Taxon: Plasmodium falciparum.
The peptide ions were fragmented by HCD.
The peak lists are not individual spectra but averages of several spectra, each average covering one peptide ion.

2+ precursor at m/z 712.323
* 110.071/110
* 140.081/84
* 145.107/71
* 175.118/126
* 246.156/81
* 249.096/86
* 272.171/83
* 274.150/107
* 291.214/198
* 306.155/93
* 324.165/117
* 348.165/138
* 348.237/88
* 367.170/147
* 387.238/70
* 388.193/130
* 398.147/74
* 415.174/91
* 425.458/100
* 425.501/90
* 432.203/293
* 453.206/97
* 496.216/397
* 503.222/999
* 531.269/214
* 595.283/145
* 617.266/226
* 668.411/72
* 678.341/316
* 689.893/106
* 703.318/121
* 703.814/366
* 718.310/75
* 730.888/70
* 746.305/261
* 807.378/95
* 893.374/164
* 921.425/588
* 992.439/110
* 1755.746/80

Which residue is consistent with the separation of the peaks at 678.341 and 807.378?
Gap of 129.037 observed, consistent with residue mass 129.043 for glutamate (E).

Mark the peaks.
175.118 y1, 272.171 y2, 432.203 y3, 531.269 y4, 678.341 y5, 807.378 y6, 921.425 y7, 274.150 b1, 388.193 b2, 503.222 b3, 617.266 b4, 746.305 b5, 893.374 b6, 992.439 b7, 415.174 y3-NH3, 246.156 a1, 718.310 a5, 703.318 p-H2O(2+), 703.814 p-NH3(2+), 145.107 intact tag

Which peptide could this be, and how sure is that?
{"[iTRAQ4plex]-ENDNEFVC[Carbamidomethyl]PR": "firm, 99%"}

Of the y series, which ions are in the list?
y1, y2, y3, y4, y5, y6 and y7.